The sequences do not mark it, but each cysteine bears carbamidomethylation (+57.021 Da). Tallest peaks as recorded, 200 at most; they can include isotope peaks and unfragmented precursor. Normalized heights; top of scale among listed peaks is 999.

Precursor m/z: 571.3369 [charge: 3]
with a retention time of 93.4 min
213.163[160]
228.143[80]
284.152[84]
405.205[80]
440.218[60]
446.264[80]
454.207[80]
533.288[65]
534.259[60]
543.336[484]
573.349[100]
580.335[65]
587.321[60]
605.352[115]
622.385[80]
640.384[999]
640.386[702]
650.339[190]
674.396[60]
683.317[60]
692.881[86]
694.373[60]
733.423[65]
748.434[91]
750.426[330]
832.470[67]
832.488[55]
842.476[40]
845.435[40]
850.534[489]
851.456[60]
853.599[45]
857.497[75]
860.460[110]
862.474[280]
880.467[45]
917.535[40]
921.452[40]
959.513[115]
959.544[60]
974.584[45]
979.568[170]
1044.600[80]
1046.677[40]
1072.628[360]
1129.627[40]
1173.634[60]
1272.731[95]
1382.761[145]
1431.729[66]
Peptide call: VLVQVGHEPLPPTLGR, high, 99%
Mods: none
Calculated mass: 1710.9781 Da
Precursor error: +6.3 ppm
Explained intensity: 58%
Ions assigned: 213.163 b2, 446.264 y4, 543.336 y5, 587.321 y11^2, 622.385 y6-H2O, 640.384 y6, 733.423 b7, 750.426 y14^2, 832.488 y8-H2O, 845.435 b8-NH3, 850.534 y8, 862.474 b8, 959.544 b9, 979.568 y9, 1072.628 b10, 1173.634 y11, 1272.731 y12, 1382.761 y13-H2O

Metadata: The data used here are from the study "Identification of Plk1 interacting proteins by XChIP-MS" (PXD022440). Sample organism: Xenopus laevis. Recorded for this sample: material: chromatin immunoprecipitate from sperm nuclei replicated in egg extract; extract: formaldehyde cross-linked chromatin immunoprecipitation, in-gel tryptic digest. Proteins were subjected to digestion with trypsin. The measurements were made on TripleTOF 4600.